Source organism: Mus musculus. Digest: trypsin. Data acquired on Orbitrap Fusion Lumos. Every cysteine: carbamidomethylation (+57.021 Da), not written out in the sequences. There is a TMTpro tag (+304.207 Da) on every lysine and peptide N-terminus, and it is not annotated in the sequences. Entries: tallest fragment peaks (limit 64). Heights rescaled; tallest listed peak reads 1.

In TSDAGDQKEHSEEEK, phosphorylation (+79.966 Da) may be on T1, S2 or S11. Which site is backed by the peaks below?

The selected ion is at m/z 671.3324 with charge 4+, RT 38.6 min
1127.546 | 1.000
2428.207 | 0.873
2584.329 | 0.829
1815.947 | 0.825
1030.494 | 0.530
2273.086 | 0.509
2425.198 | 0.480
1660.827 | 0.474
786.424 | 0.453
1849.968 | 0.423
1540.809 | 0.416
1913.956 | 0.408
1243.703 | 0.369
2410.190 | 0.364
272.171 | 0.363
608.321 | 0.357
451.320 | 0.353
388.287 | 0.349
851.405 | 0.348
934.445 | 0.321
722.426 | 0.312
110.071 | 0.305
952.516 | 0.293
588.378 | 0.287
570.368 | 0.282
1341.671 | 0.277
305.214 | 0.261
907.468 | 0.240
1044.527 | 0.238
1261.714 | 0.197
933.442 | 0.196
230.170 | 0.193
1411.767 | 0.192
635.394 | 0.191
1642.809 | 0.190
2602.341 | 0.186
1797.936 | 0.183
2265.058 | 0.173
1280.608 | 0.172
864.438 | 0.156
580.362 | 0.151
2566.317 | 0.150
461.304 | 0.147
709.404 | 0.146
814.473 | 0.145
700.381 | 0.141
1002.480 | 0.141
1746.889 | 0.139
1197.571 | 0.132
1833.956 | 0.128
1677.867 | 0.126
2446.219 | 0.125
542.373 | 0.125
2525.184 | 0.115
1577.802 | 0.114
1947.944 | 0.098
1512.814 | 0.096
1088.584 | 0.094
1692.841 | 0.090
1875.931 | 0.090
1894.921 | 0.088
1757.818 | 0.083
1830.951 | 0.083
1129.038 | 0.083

It sits on S11: TSDAGDQKEHS[Phospho]EEEK. Modification at S11 explains b3 at 608.321, b6 at 851.405 and b9 at 1540.809; modification at S2 does not. Judged by b3 at 608.321, b6 at 851.405 and b9 at 1540.809, the fit is to S11 and not to T1.

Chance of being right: 99%
Peak annotations:
451.320 → y1
580.362 → y2
709.404 → y3
1002.480 → y11(2+)
608.321 → b3
851.405 → b6
1411.767 → b8
1540.809 → b9
1677.867 → b10
907.468 → y5-98
1044.527 → y6-98
1660.827 → b10-17
1746.889 → b11-98
1875.931 → b12-98
1512.814 → a9
110.071 → Imm-H
305.214 → whole tag